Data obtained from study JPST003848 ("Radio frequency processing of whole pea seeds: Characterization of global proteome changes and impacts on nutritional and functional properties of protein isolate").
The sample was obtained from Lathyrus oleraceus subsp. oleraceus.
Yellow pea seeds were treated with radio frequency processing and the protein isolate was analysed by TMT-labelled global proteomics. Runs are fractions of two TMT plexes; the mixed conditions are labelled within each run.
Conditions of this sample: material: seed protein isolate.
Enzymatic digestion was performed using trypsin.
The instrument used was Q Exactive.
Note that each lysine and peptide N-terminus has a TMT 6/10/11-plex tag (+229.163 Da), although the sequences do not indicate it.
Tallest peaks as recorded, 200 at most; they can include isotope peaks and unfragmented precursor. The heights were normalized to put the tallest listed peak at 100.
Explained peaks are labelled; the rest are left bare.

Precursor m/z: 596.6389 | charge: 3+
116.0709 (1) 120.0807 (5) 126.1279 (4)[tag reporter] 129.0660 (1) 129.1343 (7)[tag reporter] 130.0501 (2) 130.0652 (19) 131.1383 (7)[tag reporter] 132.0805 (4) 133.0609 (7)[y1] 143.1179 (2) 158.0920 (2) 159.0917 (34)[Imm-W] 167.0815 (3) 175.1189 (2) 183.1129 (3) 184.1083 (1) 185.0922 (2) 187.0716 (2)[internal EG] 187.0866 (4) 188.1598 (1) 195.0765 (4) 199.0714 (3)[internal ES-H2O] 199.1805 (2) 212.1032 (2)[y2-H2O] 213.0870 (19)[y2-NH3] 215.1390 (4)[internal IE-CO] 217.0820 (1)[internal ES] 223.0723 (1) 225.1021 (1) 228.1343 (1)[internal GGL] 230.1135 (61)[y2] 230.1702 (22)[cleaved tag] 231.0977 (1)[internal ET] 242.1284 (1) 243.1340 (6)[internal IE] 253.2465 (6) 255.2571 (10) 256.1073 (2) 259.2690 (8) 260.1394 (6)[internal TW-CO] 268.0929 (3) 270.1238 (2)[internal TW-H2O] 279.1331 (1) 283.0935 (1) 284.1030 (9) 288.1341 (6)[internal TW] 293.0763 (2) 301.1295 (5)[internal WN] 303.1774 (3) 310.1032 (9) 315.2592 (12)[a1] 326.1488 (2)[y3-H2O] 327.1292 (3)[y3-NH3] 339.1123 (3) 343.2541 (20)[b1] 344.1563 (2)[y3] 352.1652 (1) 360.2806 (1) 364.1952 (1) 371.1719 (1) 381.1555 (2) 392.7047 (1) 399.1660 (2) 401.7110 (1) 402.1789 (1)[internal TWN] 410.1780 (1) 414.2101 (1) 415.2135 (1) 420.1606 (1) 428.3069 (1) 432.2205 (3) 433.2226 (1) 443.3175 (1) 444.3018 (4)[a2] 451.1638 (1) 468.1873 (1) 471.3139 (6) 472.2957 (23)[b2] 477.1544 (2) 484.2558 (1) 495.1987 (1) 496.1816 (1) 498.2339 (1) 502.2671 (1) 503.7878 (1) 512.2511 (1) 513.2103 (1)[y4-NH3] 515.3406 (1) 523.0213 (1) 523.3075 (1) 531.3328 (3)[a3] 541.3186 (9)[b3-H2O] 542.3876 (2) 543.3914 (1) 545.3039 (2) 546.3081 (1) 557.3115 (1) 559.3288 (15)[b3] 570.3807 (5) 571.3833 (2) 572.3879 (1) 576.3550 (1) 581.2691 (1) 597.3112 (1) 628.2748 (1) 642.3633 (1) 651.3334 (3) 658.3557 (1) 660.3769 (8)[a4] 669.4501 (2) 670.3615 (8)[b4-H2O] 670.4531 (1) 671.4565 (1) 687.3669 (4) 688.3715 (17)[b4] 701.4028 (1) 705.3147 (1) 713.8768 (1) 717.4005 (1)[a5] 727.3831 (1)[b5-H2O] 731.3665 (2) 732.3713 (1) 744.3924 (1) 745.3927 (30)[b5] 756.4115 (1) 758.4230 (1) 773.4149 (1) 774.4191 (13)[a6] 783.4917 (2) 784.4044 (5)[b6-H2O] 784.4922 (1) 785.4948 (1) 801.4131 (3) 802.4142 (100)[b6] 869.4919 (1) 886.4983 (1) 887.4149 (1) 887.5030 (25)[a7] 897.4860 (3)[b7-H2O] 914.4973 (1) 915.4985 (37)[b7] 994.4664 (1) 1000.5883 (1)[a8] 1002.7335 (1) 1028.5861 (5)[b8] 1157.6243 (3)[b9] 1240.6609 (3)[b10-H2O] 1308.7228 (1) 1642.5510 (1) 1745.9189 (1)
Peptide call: IESEGGLIETWNPN [99%]
Modified residues: only the fixed ones; Formula: C76[13C]4H123N18[15N]O27; Intensity explained: 74%; Bonds covered: 12 of 13; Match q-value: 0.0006; Precursor neutral mass: 1786.895 Da; Peptide ends: one end was not made by the enzyme; Residues the ladder does not order: T10-W11